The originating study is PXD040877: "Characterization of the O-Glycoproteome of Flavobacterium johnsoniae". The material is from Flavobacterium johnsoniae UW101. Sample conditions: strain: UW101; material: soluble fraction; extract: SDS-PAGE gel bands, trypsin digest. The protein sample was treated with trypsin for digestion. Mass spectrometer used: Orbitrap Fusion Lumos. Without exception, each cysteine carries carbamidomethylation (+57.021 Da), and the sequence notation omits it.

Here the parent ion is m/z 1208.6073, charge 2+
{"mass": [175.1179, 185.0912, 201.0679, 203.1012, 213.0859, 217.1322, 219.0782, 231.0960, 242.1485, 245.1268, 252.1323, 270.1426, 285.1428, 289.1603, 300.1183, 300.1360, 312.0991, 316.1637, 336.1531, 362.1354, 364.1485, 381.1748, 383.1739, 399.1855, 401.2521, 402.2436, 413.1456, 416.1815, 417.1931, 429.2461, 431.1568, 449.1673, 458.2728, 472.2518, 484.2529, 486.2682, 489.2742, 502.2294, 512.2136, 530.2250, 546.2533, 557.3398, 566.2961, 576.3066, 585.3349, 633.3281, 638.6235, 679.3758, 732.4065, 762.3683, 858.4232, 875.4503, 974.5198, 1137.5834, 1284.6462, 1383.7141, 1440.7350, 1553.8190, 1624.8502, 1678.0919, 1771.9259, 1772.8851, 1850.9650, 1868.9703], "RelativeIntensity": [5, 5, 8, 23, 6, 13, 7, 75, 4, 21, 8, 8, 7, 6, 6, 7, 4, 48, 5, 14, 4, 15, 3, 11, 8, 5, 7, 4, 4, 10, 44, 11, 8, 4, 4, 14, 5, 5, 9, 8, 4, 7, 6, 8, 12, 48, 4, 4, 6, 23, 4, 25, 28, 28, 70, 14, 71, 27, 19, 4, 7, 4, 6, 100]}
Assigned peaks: 175.12 is y1, 289.16 is y3, 402.24 is y4, 489.27 is y5, 576.31 is y6, 633.33 is y7, 762.37 is y8, 875.45 is y9, 974.52 is y10, 1137.58 is y11, 1284.65 is y12, 1383.71 is y13, 1440.74 is y14, 1553.82 is y15, 1624.85 is y16, 1771.93 is y17, 1868.97 is y18, 231.10 is b2, 362.14 is b3, 449.17 is b4, 472.25 is y5-NH3, 858.42 is y9-NH3, 1850.97 is y18-H2O, 213.09 is b2-H2O, 431.16 is b4-H2O, 530.23 is b5-H2O, 203.10 is a2, 201.07 is internal MS-H2O, 217.13 is internal PF-CO, 219.08 is internal MS, 242.15 is internal ALG, 245.13 is internal PF, 316.16 is internal PFA, 429.25 is internal PFAL, 486.27 is internal PFALG, 585.33 is internal PFALGV
Candidates, best first:
  TEMSVPFALGVFYVIEGSSLGGR 99%
Modified residues: none | Elemental formula: C110H170N26O33S | Bond coverage: 20 of 22 | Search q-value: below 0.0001 | Protein match: Heme oxygenase (Fjoh_3937, A5FCX1) | Protein's organism: Flavobacterium johnsoniae | Precursor neutral mass: 2415.200 Da | Residues whose order the peaks leave open: T1-E2